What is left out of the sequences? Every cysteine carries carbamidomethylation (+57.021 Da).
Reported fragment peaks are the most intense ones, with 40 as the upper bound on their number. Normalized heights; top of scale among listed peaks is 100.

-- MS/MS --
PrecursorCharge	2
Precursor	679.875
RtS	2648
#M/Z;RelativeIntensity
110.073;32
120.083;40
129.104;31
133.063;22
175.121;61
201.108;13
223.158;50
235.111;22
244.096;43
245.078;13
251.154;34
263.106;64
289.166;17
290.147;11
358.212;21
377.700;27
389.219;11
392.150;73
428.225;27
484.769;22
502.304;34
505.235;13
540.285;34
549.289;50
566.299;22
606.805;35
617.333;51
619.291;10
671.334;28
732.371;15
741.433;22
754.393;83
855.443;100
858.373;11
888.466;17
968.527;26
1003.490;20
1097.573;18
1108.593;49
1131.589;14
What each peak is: 175.12 = y1 +R | 741.43 = y7 | 1108.59 = y10 +GFY | 251.15 = b2 +HI | 223.16 = a2 | 110.07 = immonium H | 120.08 = immonium F
Leading candidate: HIGFYPTPSAIR - fairly confident, 90%
Modified residues: none
Formula: C64H95N17O16
Source protein: YdhG-like domain-containing protein (CKN69_03200, A0A7Z8CZT5)
Precursor neutral mass: 1357.735 Da

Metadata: Sample conditions: material: bacterial cells; medium: meat simulation medium; time: exponential growth phase. Enzyme used for proteolysis: trypsin. Spectra were recorded on Q Exactive HF-X using HCD fragmentation.